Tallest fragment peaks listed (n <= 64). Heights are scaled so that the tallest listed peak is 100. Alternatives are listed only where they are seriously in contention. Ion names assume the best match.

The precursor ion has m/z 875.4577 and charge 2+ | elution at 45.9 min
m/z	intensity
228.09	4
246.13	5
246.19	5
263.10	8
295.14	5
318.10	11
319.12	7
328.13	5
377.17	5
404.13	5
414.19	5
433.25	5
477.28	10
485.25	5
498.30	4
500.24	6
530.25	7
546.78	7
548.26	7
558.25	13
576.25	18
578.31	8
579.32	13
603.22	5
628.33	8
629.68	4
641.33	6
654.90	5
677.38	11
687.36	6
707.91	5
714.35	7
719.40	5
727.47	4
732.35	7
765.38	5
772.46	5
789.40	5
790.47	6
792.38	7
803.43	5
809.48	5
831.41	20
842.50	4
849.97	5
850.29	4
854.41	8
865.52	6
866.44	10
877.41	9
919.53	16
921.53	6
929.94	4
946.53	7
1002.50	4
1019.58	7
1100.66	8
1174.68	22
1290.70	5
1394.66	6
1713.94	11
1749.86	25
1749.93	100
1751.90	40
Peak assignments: y5 at 578.31; y6 at 677.38; y7 at 790.47; y8 at 919.53; y11 at 1174.68; y15++ at 803.43; b6 at 576.25; b9 at 831.41; y7-H2O at 772.46; y11-NH3++ at 579.32; precursor-H2O++ at 866.44
Match: GSGTC[+57.0215]LGVVEIVTTTQK
Conf.: probable
Next best: n/a
PTMs: carbamidomethylation on C5
Calculated monoisotopic mass: 1748.8979 Da
Precursor mass error: +1.7 ppm
Explained intensity: 22%
Backbone bonds with an ion: 6 of 16
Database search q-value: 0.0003
Measured neutral mass: 1748.901 Da

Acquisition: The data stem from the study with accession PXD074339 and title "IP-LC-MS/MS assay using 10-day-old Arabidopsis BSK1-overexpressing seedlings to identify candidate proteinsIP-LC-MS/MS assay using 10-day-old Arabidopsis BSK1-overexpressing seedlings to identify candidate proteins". The specimen is from Arabidopsis thaliana. Conditions of this sample: material: seedlings; time: 10 days; extract: anti-GFP immunoprecipitation. Digestion protease: trypsin. Measured on timsTOF Pro (CID).